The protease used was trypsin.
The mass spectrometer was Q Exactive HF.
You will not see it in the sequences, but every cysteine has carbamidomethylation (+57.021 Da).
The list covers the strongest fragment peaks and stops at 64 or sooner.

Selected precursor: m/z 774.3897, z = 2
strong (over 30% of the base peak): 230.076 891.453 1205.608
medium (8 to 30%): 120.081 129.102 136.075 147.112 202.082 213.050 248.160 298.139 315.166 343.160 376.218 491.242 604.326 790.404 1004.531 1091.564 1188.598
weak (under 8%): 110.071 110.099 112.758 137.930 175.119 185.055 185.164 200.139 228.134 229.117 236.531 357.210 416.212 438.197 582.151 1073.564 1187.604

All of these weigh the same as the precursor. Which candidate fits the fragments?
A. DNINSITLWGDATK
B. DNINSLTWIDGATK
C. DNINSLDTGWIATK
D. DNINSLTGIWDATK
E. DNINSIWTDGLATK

(B)
Matched b and y fragment ions: 10 for A, 12 for B, 8 for C, 9 for D and 9 for E.

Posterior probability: 0.99
Matched peaks:
m/z 147.112: y1
m/z 248.160: y2
m/z 376.218: y4
m/z 491.242: y5
m/z 604.326: y6
m/z 790.404: y7
m/z 891.453: y8
m/z 1004.531: y9
m/z 1091.564: y10
m/z 1205.608: y11
m/z 230.076: b2
m/z 343.160: b3
m/z 129.102: y1-H2O
m/z 1073.564: y10-H2O
m/z 1187.604: y11-H2O
m/z 213.050: b2-NH3
m/z 202.082: a2
m/z 315.166: a3
m/z 200.139: NI-CO internal
m/z 228.134: NI internal
m/z 229.117: ID internal
m/z 416.212: NSLT internal